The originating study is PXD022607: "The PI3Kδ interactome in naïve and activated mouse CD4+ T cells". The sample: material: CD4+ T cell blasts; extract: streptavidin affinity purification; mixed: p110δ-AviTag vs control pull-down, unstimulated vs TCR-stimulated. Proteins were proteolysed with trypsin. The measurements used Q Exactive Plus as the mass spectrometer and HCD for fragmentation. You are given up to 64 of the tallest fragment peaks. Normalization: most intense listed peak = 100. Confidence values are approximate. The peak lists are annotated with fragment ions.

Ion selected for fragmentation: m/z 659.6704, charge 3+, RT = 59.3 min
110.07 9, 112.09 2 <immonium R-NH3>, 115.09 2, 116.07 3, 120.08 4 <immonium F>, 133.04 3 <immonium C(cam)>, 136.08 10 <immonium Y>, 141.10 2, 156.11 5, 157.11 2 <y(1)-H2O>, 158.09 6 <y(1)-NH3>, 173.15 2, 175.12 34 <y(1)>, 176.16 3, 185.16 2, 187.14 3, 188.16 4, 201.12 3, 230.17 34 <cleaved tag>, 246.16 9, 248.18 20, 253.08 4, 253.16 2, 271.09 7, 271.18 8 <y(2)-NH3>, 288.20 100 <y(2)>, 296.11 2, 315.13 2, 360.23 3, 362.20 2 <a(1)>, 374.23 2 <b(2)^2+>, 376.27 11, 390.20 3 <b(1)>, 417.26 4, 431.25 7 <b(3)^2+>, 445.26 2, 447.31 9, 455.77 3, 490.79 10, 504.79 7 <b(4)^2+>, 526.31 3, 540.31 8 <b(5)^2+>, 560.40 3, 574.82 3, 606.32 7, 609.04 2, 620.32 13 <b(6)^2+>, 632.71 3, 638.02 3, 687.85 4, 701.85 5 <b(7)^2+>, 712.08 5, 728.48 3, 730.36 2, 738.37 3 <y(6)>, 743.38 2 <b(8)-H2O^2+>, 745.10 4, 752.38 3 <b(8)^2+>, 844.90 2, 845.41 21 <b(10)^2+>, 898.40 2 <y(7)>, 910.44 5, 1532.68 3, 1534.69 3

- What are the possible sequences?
  (+229.16)-C(+57.02)K(+229.16)NFAC(+57.02)YTADIR - 0.99

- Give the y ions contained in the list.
  y1, y2, y6 and y7.

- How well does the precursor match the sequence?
  The theoretical value, m/z 659.6744, yields a relative error of -6.1 ppm.

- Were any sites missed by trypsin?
  Yes: after K2 (1 in all).

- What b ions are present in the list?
  b1, b2, b3, b4, b5, b6, b7, b8 and b10.